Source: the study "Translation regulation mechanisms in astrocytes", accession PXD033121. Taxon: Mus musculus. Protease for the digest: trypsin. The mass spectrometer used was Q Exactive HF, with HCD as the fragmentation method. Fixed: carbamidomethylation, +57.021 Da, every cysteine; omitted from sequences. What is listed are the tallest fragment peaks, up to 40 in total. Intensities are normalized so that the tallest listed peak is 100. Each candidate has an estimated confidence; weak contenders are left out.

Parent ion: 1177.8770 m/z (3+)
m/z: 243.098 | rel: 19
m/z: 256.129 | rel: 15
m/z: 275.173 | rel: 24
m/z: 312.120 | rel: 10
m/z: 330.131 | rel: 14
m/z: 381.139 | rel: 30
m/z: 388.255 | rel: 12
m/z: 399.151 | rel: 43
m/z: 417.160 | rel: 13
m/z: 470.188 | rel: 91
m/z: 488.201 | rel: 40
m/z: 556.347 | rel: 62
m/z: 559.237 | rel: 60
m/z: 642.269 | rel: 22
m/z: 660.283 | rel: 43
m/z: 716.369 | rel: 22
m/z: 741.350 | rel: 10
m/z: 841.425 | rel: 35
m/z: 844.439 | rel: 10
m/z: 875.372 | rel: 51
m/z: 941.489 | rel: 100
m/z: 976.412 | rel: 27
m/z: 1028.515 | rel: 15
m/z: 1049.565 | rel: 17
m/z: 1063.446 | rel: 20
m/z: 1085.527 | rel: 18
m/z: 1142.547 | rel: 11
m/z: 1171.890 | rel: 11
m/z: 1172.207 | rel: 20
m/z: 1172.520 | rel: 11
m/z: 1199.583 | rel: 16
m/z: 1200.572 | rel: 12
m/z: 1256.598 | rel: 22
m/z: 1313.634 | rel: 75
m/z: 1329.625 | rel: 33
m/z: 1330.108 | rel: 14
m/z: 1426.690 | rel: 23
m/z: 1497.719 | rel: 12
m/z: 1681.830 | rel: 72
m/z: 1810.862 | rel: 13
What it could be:
1. [Acetyl]-AESSAATQSPSVSSSSSGAEPSALGGGGGSPGACPALGAK	confident, 99%
PTMs: acetylation on the N-terminus
Molecular formula: C142H231N43O60S
Calculated monoisotopic mass: 3530.6067 Da
Bond coverage: 23 of 39
Source protein: Reticulon-3 (Rtn3, Q9ES97)
Position in protein: 2-41
Species: Mus musculus
Measured neutral mass: 3530.609 Da
Ion assignments:
  275.17 y3
  388.26 y4
  556.35 y6
  716.37 y7
  844.44 y9
  941.49 y10
  1028.52 y11
  1085.53 y12
  1142.55 y13
  1199.58 y14
  1256.60 y15
  1313.63 y16
  1426.69 y17
  1497.72 y18
  1681.83 y20
  841.43 y20++
  1810.86 y21
  243.10 b2
  330.13 b3
  417.16 b4
  488.20 b5
  559.24 b6
  660.28 b7
  875.37 b9
  312.12 b3-H2O
  399.15 b4-H2O
  470.19 b5-H2O
  642.27 b7-H2O
  1171.89 prec-H2O+++
  1172.21 prec-NH3+++
  256.13 int PSA